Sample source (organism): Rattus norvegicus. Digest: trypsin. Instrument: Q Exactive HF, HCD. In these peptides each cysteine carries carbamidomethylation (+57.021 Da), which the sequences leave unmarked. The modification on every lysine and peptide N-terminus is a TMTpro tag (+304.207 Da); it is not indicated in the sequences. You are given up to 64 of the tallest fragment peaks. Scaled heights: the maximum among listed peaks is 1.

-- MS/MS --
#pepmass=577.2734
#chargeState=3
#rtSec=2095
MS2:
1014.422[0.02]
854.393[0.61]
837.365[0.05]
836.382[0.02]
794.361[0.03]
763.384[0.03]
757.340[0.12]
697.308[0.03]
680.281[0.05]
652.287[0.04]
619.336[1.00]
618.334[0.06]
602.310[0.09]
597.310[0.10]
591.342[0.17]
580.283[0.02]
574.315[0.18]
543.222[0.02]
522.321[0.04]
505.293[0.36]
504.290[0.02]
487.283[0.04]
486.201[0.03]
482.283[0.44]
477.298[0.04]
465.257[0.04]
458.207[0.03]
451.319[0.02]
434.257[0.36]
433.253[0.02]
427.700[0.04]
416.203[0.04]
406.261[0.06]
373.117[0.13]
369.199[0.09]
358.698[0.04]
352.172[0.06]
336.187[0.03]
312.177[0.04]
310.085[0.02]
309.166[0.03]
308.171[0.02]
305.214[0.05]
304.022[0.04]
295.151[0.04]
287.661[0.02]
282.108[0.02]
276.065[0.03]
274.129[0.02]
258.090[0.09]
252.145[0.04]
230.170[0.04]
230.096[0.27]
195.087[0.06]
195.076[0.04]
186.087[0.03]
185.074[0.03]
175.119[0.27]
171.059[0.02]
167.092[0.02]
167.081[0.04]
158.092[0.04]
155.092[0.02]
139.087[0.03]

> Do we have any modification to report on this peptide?
Modifications to report: none.

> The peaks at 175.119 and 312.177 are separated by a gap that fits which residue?
Spacing 137.058 -> histidine (H), residue mass 137.059.

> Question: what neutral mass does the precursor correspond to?
Subtract 1.00728 from the m/z and multiply the result by 3: 1728.798 Da.

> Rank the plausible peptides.
EANPCPCDIGHR, probability 99%

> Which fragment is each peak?
y1 (175.119), y2 (312.177), y3 (369.199), y4 (482.283), y5 (597.310), y6 (757.340), y7 (854.393), y7++ (427.700), y8 (1014.422), b1 (434.257), b2 (505.293), b3 (619.336), y1-NH3 (158.092), y2-NH3 (295.151), y3-NH3 (352.172), y4-NH3 (465.257), y5-NH3 (580.283), y7-H2O (836.382), y7-NH3 (837.365), b2-H2O (487.283), b3-NH3 (602.310), a1 (406.261), a2 (477.298), a3 (591.342), int(GH-CO) (167.092), int(AN) (186.087), int(GH) (195.087), int(PC-CO) (230.096), int(PC) (258.090), int(CD) (276.065), int(IGH) (308.171), int(PCD) (373.117), int(PCDI) (486.201), int(PCDIG) (543.222), int(PCDIGH) (680.281), cleaved tag (305.214)

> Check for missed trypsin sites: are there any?
Missed sites: 0.

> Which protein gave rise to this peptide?
Carboxymethylenebutenolidase homolog (Cmbl, Q7TP52), residues 4 to 15.

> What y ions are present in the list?
y1, y2, y3, y4, y5, y6, y7 and y8.

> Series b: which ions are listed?
b1, b2 and b3.